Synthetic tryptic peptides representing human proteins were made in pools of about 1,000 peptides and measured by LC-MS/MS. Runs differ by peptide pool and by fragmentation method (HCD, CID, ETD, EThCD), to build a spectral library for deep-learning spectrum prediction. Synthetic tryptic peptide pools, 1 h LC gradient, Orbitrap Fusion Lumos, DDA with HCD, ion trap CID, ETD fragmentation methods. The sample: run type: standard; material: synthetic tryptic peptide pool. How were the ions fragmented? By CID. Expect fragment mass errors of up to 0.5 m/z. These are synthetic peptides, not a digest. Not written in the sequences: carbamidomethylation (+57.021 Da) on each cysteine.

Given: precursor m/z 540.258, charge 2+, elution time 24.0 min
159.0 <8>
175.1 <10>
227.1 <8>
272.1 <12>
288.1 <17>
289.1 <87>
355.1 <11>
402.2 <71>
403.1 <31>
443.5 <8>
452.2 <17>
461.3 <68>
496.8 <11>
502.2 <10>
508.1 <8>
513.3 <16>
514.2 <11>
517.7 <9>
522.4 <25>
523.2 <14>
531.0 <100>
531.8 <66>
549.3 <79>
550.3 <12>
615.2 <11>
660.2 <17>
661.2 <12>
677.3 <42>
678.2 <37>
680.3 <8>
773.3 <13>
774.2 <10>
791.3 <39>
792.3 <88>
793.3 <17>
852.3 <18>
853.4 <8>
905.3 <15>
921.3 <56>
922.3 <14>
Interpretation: ASEDQFINR
How sure: weak
Runners-up: AESDQFINR, very weak
Measured neutral mass: 1078.501 Da
Peak identities under the best match: 159.0 b2+ | 175.1 y1+ | 272.1 y2-NH3+ | 288.1 b3+ | 289.1 y2+ | 402.2 y3+ | 452.2 y7-H2O++ | 461.3 y7++ | 549.3 y4+ | 550.3 y4+ iso1 | 660.2 b6-H2O+ or y5-NH3+ | 677.3 y5+ | 773.3 b7-H2O+ | 791.3 b7+ | 792.3 y6+ | 793.3 y6+ iso1 | 905.3 b8+ | 921.3 y7+ | 922.3 y7+ iso1